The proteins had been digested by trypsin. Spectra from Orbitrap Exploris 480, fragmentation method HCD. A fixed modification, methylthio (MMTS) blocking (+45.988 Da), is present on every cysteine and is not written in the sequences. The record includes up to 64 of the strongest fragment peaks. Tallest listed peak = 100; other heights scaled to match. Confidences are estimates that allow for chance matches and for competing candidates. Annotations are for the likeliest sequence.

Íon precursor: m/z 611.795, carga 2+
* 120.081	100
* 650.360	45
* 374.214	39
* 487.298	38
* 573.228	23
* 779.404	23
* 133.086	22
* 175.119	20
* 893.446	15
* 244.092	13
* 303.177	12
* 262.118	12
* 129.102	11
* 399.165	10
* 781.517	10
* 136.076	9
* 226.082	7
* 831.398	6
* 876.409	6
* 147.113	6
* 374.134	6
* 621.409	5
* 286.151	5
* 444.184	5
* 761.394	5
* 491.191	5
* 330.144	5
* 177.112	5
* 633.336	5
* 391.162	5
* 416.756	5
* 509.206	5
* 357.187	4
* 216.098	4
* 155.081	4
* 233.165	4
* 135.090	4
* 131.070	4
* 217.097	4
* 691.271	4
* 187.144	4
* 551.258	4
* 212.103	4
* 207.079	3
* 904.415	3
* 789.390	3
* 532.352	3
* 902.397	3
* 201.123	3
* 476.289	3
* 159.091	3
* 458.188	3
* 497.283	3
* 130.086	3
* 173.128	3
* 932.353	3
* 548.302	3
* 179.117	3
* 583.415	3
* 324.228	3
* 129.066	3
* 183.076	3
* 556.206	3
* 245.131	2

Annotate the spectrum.
y1 +R: 175.119
y2 +Q: 303.177
y3 +A: 374.214
y4 +L: 487.298
y5 +Y: 650.360
y6 +E: 779.404
y7 +N: 893.446
b2 +[-17.0265]-QA: 183.076
b3 +F: 330.144
b4 +N: 444.184
b5 +E: 573.228
y2-NH3: 286.151
y3-NH3: 357.187
y5-NH3: 633.336
y6-H2O: 761.394
b5-NH3: 556.206
b8-H2O: 902.397
a2: 155.081
int. NE-CO: 216.098
int. NE-H2O: 226.082
int. NE: 244.092
int. FN: 262.118
int. FNE: 391.162
imm. F: 120.081
imm. Y: 136.076

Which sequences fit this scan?
[-17.0265]-QAFNEYLAQR
Estimated probability: 99%